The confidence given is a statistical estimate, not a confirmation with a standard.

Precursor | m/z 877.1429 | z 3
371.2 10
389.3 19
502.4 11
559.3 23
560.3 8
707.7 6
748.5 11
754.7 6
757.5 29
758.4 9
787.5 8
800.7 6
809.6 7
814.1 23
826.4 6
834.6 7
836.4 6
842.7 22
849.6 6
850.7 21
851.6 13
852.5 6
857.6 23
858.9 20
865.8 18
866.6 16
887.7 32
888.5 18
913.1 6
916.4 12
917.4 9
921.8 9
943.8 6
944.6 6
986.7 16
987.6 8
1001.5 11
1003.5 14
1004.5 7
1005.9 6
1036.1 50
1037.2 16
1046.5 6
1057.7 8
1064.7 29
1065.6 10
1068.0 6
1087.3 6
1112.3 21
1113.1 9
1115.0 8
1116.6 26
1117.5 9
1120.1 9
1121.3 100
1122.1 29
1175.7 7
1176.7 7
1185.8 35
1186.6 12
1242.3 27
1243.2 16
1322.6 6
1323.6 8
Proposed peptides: {"KAM(ox)LQDIAALTGGQVISEEVGLELK": "99%"}
Modified residues: oxidation on M3; Calculated monoisotopic mass: 2628.4044 Da; Matched intensity: 56%; Cleavages seen: 11 of 24
Interpreted peaks: 371.2 (y3-H2O); 389.3 (y3); 502.4 (y4 or y9^2); 559.3 (y5); 707.7 (b14^2); 748.5 (b15-H2O^2); 757.5 (b15^2); 787.5 (y7); 814.1 (b16^2); 836.4 (y16^2); 857.6 (b17^2); 913.1 (b18-H2O^2); 916.4 (y8); 921.8 (b18^2); 986.7 (b19^2); 1003.5 (y9); 1004.5 (y9 M+1); 1036.1 (b20^2); 1064.7 (b21^2); 1112.3 (b22-H2O^2); 1116.6 (y10); 1117.5 (y10 M+1); 1121.3 (b22^2); 1176.7 (b23-H2O^2); 1185.8 (b23^2); 1242.3 (b24^2 or y24-H2O^2)

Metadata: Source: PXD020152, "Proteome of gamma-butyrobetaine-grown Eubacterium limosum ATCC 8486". The sample was obtained from Eubacterium limosum. Recorded for this sample: strain: ATCC 8486; genome: CP019962.1; material: cells; treatment: gamma-butyrobetaine as growth substrate; dose: 50 mM; medium: defined anaerobic low salt medium. Digestion: trypsin. MS used: Orbitrap Fusion. Fragment masses are of low resolution, good to about 0.5 m/z.